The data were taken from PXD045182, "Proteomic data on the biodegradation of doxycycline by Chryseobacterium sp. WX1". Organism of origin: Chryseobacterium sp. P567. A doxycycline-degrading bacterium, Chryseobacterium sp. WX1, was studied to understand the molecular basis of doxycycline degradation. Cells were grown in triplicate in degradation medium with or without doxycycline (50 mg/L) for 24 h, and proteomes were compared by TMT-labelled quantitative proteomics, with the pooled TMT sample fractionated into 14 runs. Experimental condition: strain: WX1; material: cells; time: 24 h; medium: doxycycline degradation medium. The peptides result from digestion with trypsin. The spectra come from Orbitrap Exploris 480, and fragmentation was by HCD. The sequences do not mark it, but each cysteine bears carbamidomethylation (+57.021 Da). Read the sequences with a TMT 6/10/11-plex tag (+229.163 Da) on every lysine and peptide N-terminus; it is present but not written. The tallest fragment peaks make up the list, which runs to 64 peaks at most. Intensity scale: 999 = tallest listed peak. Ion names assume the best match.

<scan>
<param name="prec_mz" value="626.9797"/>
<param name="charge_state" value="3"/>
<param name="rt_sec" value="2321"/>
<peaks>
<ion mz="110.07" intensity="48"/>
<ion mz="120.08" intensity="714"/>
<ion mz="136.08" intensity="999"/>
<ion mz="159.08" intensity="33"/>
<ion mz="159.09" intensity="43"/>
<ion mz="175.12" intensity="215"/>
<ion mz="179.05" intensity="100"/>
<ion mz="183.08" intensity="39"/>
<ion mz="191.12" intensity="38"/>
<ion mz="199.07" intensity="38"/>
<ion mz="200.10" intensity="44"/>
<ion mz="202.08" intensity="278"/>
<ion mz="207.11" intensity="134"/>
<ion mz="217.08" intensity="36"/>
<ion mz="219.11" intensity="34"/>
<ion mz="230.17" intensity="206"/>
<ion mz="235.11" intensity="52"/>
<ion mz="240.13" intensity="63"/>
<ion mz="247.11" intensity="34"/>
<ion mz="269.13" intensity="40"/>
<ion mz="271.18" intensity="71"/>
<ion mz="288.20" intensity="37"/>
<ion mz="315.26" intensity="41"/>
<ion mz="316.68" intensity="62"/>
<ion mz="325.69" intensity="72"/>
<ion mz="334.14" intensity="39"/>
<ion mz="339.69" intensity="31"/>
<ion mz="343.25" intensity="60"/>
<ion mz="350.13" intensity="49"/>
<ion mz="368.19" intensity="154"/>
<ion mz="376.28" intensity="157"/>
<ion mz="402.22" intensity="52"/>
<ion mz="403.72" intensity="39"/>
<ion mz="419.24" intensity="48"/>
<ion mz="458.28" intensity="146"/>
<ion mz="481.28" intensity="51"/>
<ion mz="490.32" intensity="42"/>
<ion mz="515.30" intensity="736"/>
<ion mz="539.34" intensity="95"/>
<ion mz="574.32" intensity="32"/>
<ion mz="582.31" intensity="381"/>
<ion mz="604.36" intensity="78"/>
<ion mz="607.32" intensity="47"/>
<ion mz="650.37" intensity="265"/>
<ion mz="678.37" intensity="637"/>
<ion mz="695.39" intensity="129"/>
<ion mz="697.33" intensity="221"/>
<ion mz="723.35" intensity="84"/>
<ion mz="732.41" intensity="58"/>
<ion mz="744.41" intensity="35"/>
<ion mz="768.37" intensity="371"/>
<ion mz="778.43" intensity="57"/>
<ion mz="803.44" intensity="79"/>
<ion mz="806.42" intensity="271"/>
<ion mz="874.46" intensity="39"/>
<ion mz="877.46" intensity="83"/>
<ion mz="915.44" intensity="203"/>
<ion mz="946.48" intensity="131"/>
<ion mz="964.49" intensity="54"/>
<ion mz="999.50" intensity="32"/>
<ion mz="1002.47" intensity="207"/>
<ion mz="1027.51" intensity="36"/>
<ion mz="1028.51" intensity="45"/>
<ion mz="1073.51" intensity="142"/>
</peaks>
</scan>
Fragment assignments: y1 (175.12); y2 (288.20); y3 (419.24); y4 (582.31); y5 (697.33); y6 (768.37); y7 (915.44); y8 (1002.47); y9 (1073.51); b1 (343.25); b2 (458.28); b3 (515.30); b4 (678.37); b5 (806.42); b6 (877.46); b7 (964.49); y2-NH3 (271.18); y3-NH3 (402.22); b7-H2O (946.48); a1 (315.26); a4 (650.37); a5 (778.43); AS internal (159.08); FA-CO internal (191.12); QA internal (200.10); SF-CO internal (207.11); FA internal (219.11); SF internal (235.11); FAD internal (334.14); ADY internal (350.13); imm F (120.08); imm Y (136.08); whole tag (230.17)
What it could be:
  IDGYQASFADYMIR (99%)
Mods: only the fixed ones | Chemical formula: C82[13C]4H128N19[15N]O25S | Mass error: -0.6 ppm | Intensity explained: 76% | Bond coverage: 13 of 13 | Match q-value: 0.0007 | Protein: RDD family protein (EU348_11965, A0A411DNB6) | Position in protein: 103-116 | Residues the ladder does not order: none